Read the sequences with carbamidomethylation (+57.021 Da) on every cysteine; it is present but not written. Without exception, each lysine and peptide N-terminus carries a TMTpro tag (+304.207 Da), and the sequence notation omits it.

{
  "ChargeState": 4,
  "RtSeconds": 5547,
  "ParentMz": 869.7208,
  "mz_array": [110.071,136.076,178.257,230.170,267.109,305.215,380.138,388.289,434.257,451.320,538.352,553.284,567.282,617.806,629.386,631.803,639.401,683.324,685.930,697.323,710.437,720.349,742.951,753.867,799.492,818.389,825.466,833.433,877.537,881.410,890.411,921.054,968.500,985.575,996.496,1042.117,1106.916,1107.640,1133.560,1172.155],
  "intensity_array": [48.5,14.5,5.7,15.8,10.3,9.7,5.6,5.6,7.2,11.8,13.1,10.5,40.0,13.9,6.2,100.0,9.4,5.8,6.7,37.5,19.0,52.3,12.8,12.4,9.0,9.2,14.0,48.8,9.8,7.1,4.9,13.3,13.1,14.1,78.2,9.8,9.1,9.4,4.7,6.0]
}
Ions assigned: imm H = 110.071; imm Y = 136.076; internal-HE = 267.109; cleaved tag = 305.215; b1 = 434.257; y1 = 451.320; y2 = 538.352; b7++ = 567.282; y6++ = 629.386; b8++ = 631.803; y3 = 639.401; y7++ = 685.930; b9++ = 697.323; y4 = 710.437; b4 = 720.349; y8++ = 742.951; b10++ = 753.867; y9++ = 799.492; b11++ = 818.389; y5 = 825.466; b5 = 833.433; y11++ = 877.537; b13-H2O++ = 881.410; b13++ = 890.411; y12++ = 921.054; a6 = 968.500; y13++ = 985.575; b6 = 996.496; y14++ = 1042.117; y15++ = 1107.640; b7 = 1133.560; y16++ = 1172.155
Ranked matches:
- EGNDLYHEMIESGVINLKDATSK | near certain
Molecular formula: C133[13C]21H250N32[15N]6O49S
Calculated monoisotopic mass: 3474.8486 Da
Error: +1.6 ppm
Share of listed intensity explained: 90%
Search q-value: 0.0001
From protein: ATP synthase F(1) complex catalytic subunit beta, mitochondrial (Atp5f1b, P56480)
Location: 242-264
Species: Mus musculus
Precursor neutral mass: 3474.854 Da

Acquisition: The specimen is from Mus musculus. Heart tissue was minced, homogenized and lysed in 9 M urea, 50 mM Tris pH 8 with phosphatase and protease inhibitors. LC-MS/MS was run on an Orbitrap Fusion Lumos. Recorded for this sample: material: heart. Proteins were subjected to digestion with trypsin. Spectra were recorded on Orbitrap Fusion Lumos using HCD fragmentation.